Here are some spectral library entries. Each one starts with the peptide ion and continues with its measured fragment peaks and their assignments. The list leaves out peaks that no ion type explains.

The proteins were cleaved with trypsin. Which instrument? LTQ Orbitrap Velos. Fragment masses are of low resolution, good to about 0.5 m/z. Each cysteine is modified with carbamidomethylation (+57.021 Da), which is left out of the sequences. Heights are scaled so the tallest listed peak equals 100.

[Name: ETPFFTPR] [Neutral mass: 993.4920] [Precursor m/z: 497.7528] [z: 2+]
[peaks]
• 382.9	100 "y6²⁺"
• 373.4	41 "y3"
• 604.2	18 "b5-H2O"
• 764.4	14 "y6"
• 520.2	13 "y4"
• 272.2	10 "y2"
• 457.2	10 "b4-H2O"
• 705.4	7 "b6-H2O"
• 374.3	6 "y3 M+1"
• 765.5	6 "y6 M+1"
• 502.4	4 "y4-H2O"
• 521.3	4 "y4 M+1"
• 605.3	4 "b5-H2O M+1"
• 667.5	3 "y5"
• 622.3	3 "b5"
• 231.2	2 "b2"
• 649.3	2 "y5-H2O"
• 458.1	2 "b4-H2O M+1"
• 668.5	2 "y5 M+1"
• 706.4	1 "b6-H2O M+1"
P(correct): 99%

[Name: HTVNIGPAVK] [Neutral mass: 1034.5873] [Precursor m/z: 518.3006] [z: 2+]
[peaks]
• 797.5	100 "y8"
• 772.4	70 "b8-H2O"
• 871.6	59 "b9-H2O"
• 898.6	55 "y9"
• 698.5	51 "y7"
• 471.4	46 "y5"
• 604.4	42 "b6-H2O"
• 798.6	36 "y8 M+1"
• 239.2	32 "b2"
• 414.5	29 "y4"
• 790.5	25 "b8"
• 899.6	24 "y9 M+1"
• 622.4	22 "b6"
• 472.3	19 "y5 M+1"
• 547.3	18 "b5-H2O"
• 699.5	17 "y7 M+1"
• 889.6	16 "b9"
P(correct): 99%

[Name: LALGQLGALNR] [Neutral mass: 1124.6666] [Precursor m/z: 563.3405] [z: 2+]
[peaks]
• 530.3	100 "y5"
• 643.5	52 "y6"
• 471.4	50 "y9²⁺"
• 828.5	45 "y8"
• 941.6	23 "y9"
• 531.4	18 "y5 M+1"
• 596.4	18 "b6"
• 402.3	17 "y3"
• 473.3	16 "y4"
• 829.5	15 "y8 M+1"
• 483.3	13 "b5"
• 289.2	12 "y2"
• 644.4	11 "y6 M+1"
• 466.4	9 "b5-NH3"
• 771.6	9 "y7"
• 942.6	7 "y9 M+1"
• 298.3	7 "b3"
• 820.5	7 "b9-NH3"
P(correct): 99%